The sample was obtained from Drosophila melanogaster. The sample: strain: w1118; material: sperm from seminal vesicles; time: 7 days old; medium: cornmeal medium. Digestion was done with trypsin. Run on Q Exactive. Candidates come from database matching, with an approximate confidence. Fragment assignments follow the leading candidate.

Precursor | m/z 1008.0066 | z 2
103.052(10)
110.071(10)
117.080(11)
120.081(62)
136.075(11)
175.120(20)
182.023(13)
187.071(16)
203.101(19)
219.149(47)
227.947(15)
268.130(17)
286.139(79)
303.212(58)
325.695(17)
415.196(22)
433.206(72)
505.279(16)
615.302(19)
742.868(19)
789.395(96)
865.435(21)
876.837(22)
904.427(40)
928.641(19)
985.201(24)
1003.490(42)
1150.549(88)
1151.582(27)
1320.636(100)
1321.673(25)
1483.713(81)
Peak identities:
y1 +R: 175.12
y2 +K: 303.21
y7: 789.40
y8 +D: 904.43
y9 +V: 1003.49
y10 +F: 1150.55
y12 +GL: 1320.64
y13 +Y: 1483.71
b2 +EG: 187.07
b3 +V: 286.14
b4 +F: 433.21
b8: 865.44
b3-H2O: 268.13
b4-H2O: 415.20
imm(F): 120.08
imm(Y): 136.08
Candidates:
* EGVFVYGLFVDGAGWDKR: 0.99
Precursor error: +1.9 ppm; Explained intensity: 73%; Backbone bonds with an ion: 11 of 17; Source protein: Male fertility factor kl3 (kl-3, A8Y5B7); Species: Drosophila melanogaster; Observed mass: 2013.999 Da; Stretches of unproven order: E1-G2, G7-L8, G12-D16